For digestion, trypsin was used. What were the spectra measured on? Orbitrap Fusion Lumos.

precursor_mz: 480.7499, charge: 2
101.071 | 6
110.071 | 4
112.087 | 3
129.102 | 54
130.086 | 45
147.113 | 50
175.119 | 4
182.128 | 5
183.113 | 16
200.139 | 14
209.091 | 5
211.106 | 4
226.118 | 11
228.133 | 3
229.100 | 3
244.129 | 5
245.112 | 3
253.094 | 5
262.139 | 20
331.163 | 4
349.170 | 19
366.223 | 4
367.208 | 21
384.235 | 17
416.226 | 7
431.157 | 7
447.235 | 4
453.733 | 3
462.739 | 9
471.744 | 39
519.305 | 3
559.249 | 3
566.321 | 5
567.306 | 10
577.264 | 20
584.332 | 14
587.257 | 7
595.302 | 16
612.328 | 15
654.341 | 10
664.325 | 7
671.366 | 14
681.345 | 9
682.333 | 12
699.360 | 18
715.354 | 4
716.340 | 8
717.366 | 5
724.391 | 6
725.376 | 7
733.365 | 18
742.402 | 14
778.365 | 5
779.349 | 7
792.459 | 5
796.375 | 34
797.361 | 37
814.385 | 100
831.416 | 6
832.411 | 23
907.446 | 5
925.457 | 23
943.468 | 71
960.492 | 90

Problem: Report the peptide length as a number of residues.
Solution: Peptide length = 8 residues.

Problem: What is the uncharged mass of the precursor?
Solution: Using (m/z − 1.00728) × 2, the mass is 959.485 Da.

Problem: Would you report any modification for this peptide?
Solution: No, none to report.

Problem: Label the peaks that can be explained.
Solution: 101.07 -> a(1), 112.09 -> imm(R-NH3), 129.10 -> y(1)-H2O, 130.09 -> y(1)-NH3, 147.11 -> y(1), 200.14 -> a(2), 211.11 -> b(2)-NH3, 228.13 -> b(2), 229.10 -> PM internal, 244.13 -> y(2)-H2O, 245.11 -> y(2)-NH3, 262.14 -> y(2), 331.16 -> y(3)-H2O, 349.17 -> y(3), 366.22 -> b(3)-H2O, 367.21 -> b(3)-NH3, 384.24 -> b(3), 431.16 -> PMSD internal, 471.74 -> parent-H2O++, 559.25 -> y(5)-H2O, 577.26 -> y(5), 584.33 -> a(5), 595.30 -> b(5)-NH3, 612.33 -> b(5), 671.37 -> a(6), 681.35 -> b(6)-H2O, 682.33 -> b(6)-NH3, 699.36 -> b(6), 715.35 -> y(6)-H2O, 716.34 -> y(6)-NH3, 733.37 -> y(6), 796.38 -> b(7)-H2O, 797.36 -> b(7)-NH3, 814.39 -> b(7), 960.49 -> parent

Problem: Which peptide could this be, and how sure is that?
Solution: QVRPMSDK, probability 0.99

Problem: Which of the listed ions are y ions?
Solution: y1, y2, y3, y5 and y6.

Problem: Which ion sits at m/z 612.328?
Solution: The ion observed at m/z 612.328 is b(5). It represents the first 5 residues (QVRPM), charge 1+.

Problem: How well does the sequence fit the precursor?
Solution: The mass error is -0.6 ppm, as the calculated m/z is 480.7502.

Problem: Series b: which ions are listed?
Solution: b2, b3, b5, b6 and b7.